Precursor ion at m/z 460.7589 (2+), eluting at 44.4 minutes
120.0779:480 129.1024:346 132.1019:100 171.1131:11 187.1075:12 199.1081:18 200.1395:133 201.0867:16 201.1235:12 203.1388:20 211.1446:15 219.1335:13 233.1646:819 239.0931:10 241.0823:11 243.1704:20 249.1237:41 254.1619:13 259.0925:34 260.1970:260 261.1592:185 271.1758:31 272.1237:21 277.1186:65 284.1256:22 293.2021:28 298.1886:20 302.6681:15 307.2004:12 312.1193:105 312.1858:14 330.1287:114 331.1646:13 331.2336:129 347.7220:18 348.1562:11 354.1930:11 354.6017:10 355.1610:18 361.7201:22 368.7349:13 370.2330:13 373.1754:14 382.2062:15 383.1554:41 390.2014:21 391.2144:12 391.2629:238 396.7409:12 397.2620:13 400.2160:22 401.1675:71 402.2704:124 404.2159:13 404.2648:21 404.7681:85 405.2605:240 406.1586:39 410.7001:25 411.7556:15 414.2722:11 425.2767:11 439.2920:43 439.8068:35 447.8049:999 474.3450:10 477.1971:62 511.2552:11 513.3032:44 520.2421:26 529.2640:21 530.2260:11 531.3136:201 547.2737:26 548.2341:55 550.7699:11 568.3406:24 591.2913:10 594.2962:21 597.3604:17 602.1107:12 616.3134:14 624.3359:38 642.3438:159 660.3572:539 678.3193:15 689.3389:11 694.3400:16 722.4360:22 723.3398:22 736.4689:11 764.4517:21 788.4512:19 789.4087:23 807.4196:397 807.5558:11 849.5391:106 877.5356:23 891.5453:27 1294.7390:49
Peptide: LFEEAAKL, high, 99%
Chemical formula: C43H69N9O13
Theoretical neutral mass: 919.5015 Da
Matched intensity: 51%
Bond coverage: 7 of 7
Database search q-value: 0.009
Protein match: Nuclear pore complex protein Nup93 (NUP93, Q8N1F7)
Species: Homo sapiens
Measured neutral mass: 919.503 Da
Residues the ladder does not order: none
Assignments: {"132.1019": "y1", "200.1395": "internal AK", "201.0867": "internal EA", "233.1646": "a2", "241.0823": "internal EE-H2O", "243.1704": "y2-NH3", "249.1237": "internal FE-CO", "259.0925": "internal EE", "260.1970": "y2", "261.1592": "b2", "271.1758": "internal AAK", "272.1237": "internal EAA", "277.1186": "internal FE", "312.1193": "internal EEA-H2O", "330.1287": "internal EEA", "331.2336": "y3", "390.2014": "b3", "400.2160": "internal EAAK", "401.1675": "internal EEAA", "402.2704": "y4", "404.2159": "y7^2", "406.1586": "internal FEE", "477.1971": "internal FEEA", "513.3032": "y5-H2O", "531.3136": "y5", "642.3438": "y6-H2O", "660.3572": "y6", "789.4087": "b7", "807.4196": "y7"}

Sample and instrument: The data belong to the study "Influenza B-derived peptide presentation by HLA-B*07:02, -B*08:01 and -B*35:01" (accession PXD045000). Taxon: Homo sapiens. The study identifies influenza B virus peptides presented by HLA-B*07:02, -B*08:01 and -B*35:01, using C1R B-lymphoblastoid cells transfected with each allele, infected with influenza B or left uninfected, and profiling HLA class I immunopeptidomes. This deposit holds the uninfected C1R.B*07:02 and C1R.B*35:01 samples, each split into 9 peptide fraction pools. Recorded for this sample: strain: C1R.B*07:02; material: B-lymphoblastoid cells; genotype: transfected with HLA-B*07:02; treatment: uninfected; extract: HLA class I peptides immunopurified with W6/32 antibody; fraction: pool 8. These are peptides measured without any protease digest. Spectrometer: Q Exactive.